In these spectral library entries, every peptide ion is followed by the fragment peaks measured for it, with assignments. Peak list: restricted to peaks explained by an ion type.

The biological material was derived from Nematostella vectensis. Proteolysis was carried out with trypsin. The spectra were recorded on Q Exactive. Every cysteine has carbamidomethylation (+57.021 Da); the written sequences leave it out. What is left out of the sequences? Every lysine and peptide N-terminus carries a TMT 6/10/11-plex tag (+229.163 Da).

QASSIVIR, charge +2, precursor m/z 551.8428
101.071 1 Imm-Q
112.087 7 Imm-R-NH3
158.092 13 y1-NH3
175.118 100 y1
185.164 7 int(IV-CO)
213.159 5 int(IV)
230.169 41 intact tag
270.144 1 int(SSI-H2O)
271.175 18 y2-NH3
288.154 1 int(SSI)
288.202 9 y2
330.232 13 a1
359.191 3 int(ASSI)
370.243 5 y3-NH3
387.221 2 int(SSIV)
387.270 4 y3
401.269 2 a2
429.265 8 b2
488.300 1 a3
498.286 1 b3-H2O
500.354 2 y4
516.297 7 b3
575.333 3 a4
585.317 13 b4-H2O
587.384 4 y5
603.327 45 b4
674.416 9 y6
688.416 13 a5
698.400 11 b5-H2O
716.411 60 b5
727.444 1 y7-H2O
745.453 29 y7
787.484 3 a6
798.450 1 b6-NH3
815.479 51 b6
Estimated confidence: 99%

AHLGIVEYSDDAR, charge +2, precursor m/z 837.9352
110.071 10 Imm-H
112.087 3 Imm-R-NH3
136.075 3 Imm-Y
157.108 1 y1-H2O
158.092 6 y1-NH3
175.118 22 y1
223.154 6 int(HL-CO)
228.144 1 y2-H2O
229.117 2 int(VE)
229.129 5 y2-NH3
230.169 35 intact tag
246.155 100 y2
251.149 6 int(HL)
273.211 14 a1
301.206 30 b1
308.170 2 int(HLG)
318.091 2 int(SDD)
344.155 2 y3-NH3
361.181 20 y3
399.222 1 int(GIVE)
421.253 2 int(HLGI)
438.264 35 b2
476.208 1 y4
481.154 1 int(YSDD)
523.353 6 a3
551.348 15 b3
563.240 2 y5
608.369 20 b4
687.833 3 y12++
693.457 11 a5
709.273 2 y6-NH3
715.357 2 b11++
721.452 19 b5
726.302 10 y6
792.527 3 a6
820.520 7 b6
855.345 4 y7
921.566 1 a7
949.562 16 b7
954.411 7 y8
1067.495 3 y9
1084.634 1 a8
1112.628 2 b8
1124.517 23 y10
1237.601 14 y11
1314.684 4 b10
1374.659 9 y12
1429.710 11 b11
Estimated confidence: 99%

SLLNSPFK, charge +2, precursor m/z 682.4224
120.081 22 Imm-F
230.169 100 intact tag
317.201 32 b1
376.275 37 y1
430.283 33 b2
543.368 21 b3
620.395 45 y3
657.413 13 b4
673.910 12 parent-NH3++
707.426 23 y4
716.446 10 a5
744.444 18 b5
821.465 9 y5
934.550 8 y6
Estimated confidence: 99%

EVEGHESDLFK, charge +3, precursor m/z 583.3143
102.055 7 Imm-E
110.071 100 Imm-H
120.080 3 Imm-F
167.092 7 int(GH-CO)
195.087 5 int(GH)
230.169 19 intact tag
249.097 1 int(HE-H2O)
267.107 2 int(HE)
306.118 1 int(EGH-H2O)
314.097 2 int(ESD-H2O)
324.129 3 int(EGH)
331.217 2 a1
332.108 2 int(ESD)
359.211 10 b1
376.274 28 y1
430.285 3 a2
458.279 7 b2
469.166 2 int(HESD)
523.342 37 y2
559.326 2 a3
587.321 19 b3
604.290 1 b9-H2O++
616.349 2 a4
626.334 1 b4-H2O
636.426 21 y3
644.343 63 b4
751.452 11 y4
753.406 58 a5
781.401 42 b5
820.473 2 y5-H2O
838.484 22 y5
882.449 6 a6
892.432 3 b6-H2O
910.444 23 b6
949.513 4 y6-H2O
967.526 9 y6
979.464 6 b7-H2O
997.475 9 b7
1094.491 13 b8-H2O
1104.583 1 y7
1112.502 38 b8
1225.586 3 b9
Estimated confidence: 99%

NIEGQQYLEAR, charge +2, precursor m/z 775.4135
101.071 9 Imm-Q
112.087 7 Imm-R-NH3
136.075 26 Imm-Y
158.092 12 y1-NH3
175.118 50 y1
229.129 9 y2-NH3
230.169 100 intact tag
246.155 57 y2
316.217 10 a1
344.212 39 b1
375.198 4 y3
429.301 13 a2
457.296 18 b2
558.343 4 a3
586.338 22 b3
643.359 9 b4
651.343 6 y5
743.420 6 a5
771.417 17 b5
779.404 3 y6
871.481 5 a6
899.474 29 b6
964.480 29 y8
1034.537 3 a7
1045.504 3 b7-NH3
1062.538 18 b7
1093.524 20 y9
1175.626 10 b8
1206.610 15 y10
1304.665 14 b9
Estimated confidence: 99%

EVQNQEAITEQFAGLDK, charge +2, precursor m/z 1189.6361
120.081 3 Imm-F
228.134 3 int(VQ)
230.170 93 intact tag
331.217 15 a1
359.212 49 b1
359.246 3 y1-NH3
376.275 100 y1
430.285 11 a2
458.280 27 b2
491.302 21 y2
558.345 5 a3
586.339 29 b3
604.385 7 y3
661.407 31 y4
672.385 6 a4
700.380 21 b4
732.444 18 y5
800.444 9 a5
828.439 19 b5
879.513 19 y6
929.487 10 a6
940.452 5 b6-NH3
957.481 39 b6
990.541 6 y7-NH3
1000.517 3 a7
1007.571 12 y7
1011.491 3 b7-NH3
1028.519 45 b7
1113.604 6 a8
1118.596 4 y8-H2O
1124.566 3 b8-NH3
1136.617 12 y8
1141.602 27 b8
1224.629 4 b9-H2O
1237.660 33 y9
1242.654 11 b9
1350.746 11 y10
1371.690 12 b10
1421.779 16 y11
1499.755 9 b11
1646.807 4 b12
1984.965 3 b16-H2O
2002.977 5 b16
Estimated confidence: 99%